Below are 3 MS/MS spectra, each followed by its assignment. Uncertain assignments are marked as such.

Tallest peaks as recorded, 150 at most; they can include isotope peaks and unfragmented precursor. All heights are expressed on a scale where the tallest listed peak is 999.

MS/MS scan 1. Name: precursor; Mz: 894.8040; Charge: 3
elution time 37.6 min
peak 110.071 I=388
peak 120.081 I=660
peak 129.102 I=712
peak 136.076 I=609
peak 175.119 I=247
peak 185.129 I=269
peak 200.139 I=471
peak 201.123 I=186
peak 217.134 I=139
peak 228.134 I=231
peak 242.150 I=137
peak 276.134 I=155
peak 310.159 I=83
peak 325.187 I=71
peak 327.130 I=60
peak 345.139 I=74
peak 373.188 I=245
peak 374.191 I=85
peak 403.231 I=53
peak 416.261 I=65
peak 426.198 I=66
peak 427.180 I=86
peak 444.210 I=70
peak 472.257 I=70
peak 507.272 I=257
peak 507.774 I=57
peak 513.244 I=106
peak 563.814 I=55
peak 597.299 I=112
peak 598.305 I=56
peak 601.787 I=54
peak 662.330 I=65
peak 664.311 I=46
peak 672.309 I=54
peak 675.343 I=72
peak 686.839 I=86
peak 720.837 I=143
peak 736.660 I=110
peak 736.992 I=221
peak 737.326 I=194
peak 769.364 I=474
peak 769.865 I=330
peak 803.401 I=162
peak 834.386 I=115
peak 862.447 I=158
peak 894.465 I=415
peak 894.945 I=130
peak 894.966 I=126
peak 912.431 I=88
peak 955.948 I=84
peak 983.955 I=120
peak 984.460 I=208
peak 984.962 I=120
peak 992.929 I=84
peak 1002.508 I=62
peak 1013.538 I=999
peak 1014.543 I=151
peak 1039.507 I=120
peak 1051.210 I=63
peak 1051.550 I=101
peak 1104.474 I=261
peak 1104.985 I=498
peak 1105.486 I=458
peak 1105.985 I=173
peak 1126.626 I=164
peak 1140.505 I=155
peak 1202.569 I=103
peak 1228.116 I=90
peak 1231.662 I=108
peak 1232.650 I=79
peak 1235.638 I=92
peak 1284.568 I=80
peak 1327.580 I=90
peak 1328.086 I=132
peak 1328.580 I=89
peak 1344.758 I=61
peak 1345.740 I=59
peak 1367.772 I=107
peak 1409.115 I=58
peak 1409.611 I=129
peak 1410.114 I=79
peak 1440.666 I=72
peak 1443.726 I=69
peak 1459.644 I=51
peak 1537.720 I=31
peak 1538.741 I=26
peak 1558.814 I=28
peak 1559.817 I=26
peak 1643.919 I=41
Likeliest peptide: VLGGDGPDQSIYIGAIIPLGAAEKDGR
Probability: 0.90
Alternative assignments: none
PTMs: none
Fragment matches: 136.076 = imm Y | 175.119 = y1 | 228.134 = internal-LGG | 242.150 = internal-IGA | 327.130 = internal-GDGP | 444.210 = internal-DQSI | 507.272 = y10^2+ | 507.774 = y10^2+ 13C | 563.814 = y11^2+ | 675.343 = y6 | 803.401 = y8 | 1013.538 = y10 | 1014.543 = y10 13C | 1039.507 = b11 | 1126.626 = y11 | 1202.569 = b12 | 1235.638 = y25^2+ | 1367.772 = y14 | 1443.726 = b15 | 1643.919 = y16

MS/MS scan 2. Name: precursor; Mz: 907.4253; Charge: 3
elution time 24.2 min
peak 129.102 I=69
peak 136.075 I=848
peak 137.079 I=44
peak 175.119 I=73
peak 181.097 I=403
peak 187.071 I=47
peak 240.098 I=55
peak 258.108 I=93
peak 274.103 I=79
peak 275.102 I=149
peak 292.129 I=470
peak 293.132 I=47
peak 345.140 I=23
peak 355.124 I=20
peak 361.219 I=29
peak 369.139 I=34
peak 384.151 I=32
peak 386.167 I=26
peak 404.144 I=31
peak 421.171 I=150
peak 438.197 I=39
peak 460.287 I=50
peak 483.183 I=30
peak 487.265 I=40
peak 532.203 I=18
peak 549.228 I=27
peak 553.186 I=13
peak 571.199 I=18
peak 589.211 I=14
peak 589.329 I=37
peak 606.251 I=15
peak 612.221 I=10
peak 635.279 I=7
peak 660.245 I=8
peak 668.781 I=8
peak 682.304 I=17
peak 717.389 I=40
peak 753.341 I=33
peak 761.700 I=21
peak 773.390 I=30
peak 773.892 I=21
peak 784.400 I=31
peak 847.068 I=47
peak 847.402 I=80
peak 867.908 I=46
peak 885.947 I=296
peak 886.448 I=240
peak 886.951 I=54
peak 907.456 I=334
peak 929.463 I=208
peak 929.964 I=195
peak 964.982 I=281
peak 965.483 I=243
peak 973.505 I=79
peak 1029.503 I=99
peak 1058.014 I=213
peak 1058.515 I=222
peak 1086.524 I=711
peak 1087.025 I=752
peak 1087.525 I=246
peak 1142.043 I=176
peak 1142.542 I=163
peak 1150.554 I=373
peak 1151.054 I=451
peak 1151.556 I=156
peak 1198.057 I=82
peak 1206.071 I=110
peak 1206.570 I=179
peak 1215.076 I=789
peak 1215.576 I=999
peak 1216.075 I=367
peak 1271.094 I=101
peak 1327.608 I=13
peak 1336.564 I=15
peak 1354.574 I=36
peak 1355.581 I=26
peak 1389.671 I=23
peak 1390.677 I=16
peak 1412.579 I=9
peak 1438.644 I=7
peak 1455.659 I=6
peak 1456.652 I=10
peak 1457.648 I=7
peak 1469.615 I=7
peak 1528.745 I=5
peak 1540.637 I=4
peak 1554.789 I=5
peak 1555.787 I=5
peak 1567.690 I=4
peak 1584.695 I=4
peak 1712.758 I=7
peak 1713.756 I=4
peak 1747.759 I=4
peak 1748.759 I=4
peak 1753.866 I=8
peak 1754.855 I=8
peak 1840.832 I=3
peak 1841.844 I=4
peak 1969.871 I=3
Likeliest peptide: YQEQGGEASPQRTWEQQQEVVSR
Probability: 0.99
Alternative assignments: none
PTMs: none
Fragment matches: 136.075 = imm Y | 137.079 = imm Y 13C | 175.119 = y1 | 187.071 = internal-GE | 240.098 = internal-QE-18 | 258.108 = internal-QE | 275.102 = b2-17 | 292.129 = b2 | 293.132 = b2 13C | 345.140 = internal-GEAS | 361.219 = y3 | 386.167 = internal-QEQ | 404.144 = b3-17 | 421.171 = b3 | 460.287 = y4 | 532.203 = b4-17 | 549.228 = b4 | 589.329 = y5 | 606.251 = b5 | 717.389 = y6 | 773.390 = y12^2+ | 773.892 = y12^2+ 13C | 885.947 = y14^2+ | 886.448 = y14^2+ 13C | 886.951 = y14^2+ 13C2 | 929.463 = y15^2+ | 929.964 = y15^2+ 13C | 964.982 = y16^2+ | 965.483 = y16^2+ 13C | 973.505 = y8 | 1029.503 = y17^2+ | 1058.014 = y18^2+ | 1058.515 = y18^2+ 13C | 1086.524 = y19^2+ | 1087.025 = y19^2+ 13C | 1087.525 = y19^2+ 13C2 | 1142.043 = y20-17^2+ | 1142.542 = y20-17^2+ 13C | 1150.554 = y20^2+ | 1151.054 = y20^2+ 13C | 1151.556 = y20^2+ 13C2 | 1206.071 = y21-18^2+ | 1206.570 = y21-17^2+ | 1215.076 = y21^2+ | 1215.576 = y21^2+ 13C | 1216.075 = y21^2+ 13C2 | 1389.671 = y11 | 1390.677 = y11 13C | 1528.745 = y12-17 | 1747.759 = b15 | 1748.759 = b15 13C | 1753.866 = y14-17 | 1754.855 = y14-17 13C

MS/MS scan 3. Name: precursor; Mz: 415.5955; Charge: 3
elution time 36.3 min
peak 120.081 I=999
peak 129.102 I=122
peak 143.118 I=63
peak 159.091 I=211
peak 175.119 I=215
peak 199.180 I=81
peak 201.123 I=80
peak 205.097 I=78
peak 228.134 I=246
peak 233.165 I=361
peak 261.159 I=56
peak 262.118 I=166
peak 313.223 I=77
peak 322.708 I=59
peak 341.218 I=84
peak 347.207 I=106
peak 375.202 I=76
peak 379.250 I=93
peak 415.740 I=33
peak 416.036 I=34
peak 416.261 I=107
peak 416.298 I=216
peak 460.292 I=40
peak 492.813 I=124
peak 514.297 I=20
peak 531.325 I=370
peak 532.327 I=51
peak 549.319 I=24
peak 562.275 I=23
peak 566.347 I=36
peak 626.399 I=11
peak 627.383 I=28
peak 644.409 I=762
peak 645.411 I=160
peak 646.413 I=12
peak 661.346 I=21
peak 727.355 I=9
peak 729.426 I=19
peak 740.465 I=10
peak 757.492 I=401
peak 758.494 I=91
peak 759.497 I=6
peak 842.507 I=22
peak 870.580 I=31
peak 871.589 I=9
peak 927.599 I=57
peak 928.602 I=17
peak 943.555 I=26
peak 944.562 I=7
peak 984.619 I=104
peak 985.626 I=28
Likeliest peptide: LFGGLILDIKR
Probability: 0.70
Alternative assignments: IFGGLILDIKR (0.30)
These differ only by I and L, which have the same mass.
Fragment matches (top candidate): 120.081 = imm F | 175.119 = y1 | 205.097 = internal-FG | 228.134 = internal-GGL | 233.165 = a2 | 261.159 = b2 | 262.118 = internal-FGG | 322.708 = y5^2+ | 341.218 = internal-GGLI | 347.207 = a4 | 375.202 = b4 | 379.250 = y6^2+ | 492.813 = y9^2+ | 514.297 = y4-17 | 531.325 = y4 | 532.327 = y4 13C | 566.347 = y10^2+ | 626.399 = y5-18 | 627.383 = y5-17 | 644.409 = y5 | 645.411 = y5 13C | 646.413 = y5 13C2 | 740.465 = y6-17 | 757.492 = y6 | 758.494 = y6 13C | 759.497 = y6 13C2 | 870.580 = y7 | 871.589 = y7 13C | 927.599 = y8 | 928.602 = y8 13C | 984.619 = y9 | 985.626 = y9 13C

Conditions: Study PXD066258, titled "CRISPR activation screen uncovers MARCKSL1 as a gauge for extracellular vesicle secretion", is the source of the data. The biological material was derived from Homo sapiens. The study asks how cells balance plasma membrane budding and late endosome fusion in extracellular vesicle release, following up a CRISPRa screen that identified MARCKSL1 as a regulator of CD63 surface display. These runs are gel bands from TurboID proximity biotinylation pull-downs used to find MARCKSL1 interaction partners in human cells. Digestion of the proteins employed trypsin. Fragmentation by HCD.